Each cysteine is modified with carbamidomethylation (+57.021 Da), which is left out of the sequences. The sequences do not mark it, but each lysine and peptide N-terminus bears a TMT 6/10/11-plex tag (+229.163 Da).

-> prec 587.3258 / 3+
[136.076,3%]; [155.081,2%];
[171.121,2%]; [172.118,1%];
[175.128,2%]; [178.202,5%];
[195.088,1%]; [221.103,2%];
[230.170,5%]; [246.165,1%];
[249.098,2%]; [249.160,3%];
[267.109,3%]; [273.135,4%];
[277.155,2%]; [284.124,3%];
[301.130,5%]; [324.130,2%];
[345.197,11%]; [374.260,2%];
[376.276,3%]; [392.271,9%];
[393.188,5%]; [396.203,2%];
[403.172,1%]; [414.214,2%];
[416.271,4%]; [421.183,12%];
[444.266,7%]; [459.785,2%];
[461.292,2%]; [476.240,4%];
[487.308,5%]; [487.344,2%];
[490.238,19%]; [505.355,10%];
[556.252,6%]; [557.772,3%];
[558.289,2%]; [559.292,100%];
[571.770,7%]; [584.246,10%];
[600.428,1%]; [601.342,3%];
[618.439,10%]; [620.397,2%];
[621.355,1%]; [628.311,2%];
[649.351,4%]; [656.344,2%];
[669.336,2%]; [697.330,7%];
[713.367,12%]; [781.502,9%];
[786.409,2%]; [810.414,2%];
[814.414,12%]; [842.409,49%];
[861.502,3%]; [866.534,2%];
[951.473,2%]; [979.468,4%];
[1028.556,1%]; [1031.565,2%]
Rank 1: no peptide assigned

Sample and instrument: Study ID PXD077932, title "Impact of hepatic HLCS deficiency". Source organism: Mus musculus. Sample conditions: run type: fraction series; material: liver; genotype: Hlcs floxed; time: 24 h fasted; tmt mix: eGFP-injected control and iCre-injected Hlcs liver knockout; fraction: 12. Peptides were produced with trypsin as the protease. How were the spectra acquired? On Orbitrap Fusion Lumos, using HCD.